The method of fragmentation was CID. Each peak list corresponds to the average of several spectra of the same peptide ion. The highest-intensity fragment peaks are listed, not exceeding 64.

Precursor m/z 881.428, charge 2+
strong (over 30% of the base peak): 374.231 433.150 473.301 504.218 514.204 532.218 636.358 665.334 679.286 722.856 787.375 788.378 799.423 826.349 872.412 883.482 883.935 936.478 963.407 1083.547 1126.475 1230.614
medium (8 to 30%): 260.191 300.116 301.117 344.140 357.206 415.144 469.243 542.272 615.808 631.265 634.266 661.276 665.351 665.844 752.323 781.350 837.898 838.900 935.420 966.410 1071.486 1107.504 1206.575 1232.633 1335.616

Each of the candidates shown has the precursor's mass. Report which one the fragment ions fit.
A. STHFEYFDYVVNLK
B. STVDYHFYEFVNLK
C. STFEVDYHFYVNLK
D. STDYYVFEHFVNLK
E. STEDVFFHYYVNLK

Candidate E, STEDVFFHYYVNLK.

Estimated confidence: 99%
Ion assignments: 260.191 [y(2)], 300.116 [b(3)-H2O], 344.140 [int(EDV)], 357.206 [y(3)-NH3], 374.231 [y(3)], 415.144 [b(4)-H2O], 433.150 [b(4)], 473.301 [y(4)], 504.218 [a(5)], 514.204 [b(5)-H2O], 532.218 [b(5)], 542.272 [y(8)²⁺], 615.808 [y(9)²⁺], 636.358 [y(5)], 661.276 [b(6)-H2O], 679.286 [b(6)], 722.856 [y(11)²⁺], 787.375 [y(12)²⁺], 799.423 [y(6)], 826.349 [b(7)], 837.898 [y(13)²⁺], 872.412 [prec-H2O²⁺], 935.420 [a(8)], 936.478 [y(7)], 963.407 [b(8)], 1083.547 [y(8)], 1126.475 [b(9)], 1230.614 [y(9)]